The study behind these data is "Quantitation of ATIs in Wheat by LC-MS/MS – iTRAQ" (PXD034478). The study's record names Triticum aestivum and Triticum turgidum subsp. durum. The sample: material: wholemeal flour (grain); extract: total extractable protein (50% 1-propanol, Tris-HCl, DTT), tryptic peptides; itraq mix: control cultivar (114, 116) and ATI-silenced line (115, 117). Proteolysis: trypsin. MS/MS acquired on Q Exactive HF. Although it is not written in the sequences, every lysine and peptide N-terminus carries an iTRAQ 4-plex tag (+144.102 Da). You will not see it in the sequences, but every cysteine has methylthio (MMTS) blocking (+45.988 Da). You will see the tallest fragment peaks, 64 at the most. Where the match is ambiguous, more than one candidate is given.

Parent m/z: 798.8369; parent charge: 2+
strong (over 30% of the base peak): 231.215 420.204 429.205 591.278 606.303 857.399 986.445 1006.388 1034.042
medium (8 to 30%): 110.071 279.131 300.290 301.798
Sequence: GQFEHNCPPTNY (0.60)
Fragment assignments: Imm-H 110.071 | b6-H2O++ 420.204 | b6++ 429.205 | y5 591.278 | b4 606.303 | b6 857.399 | b7 1006.388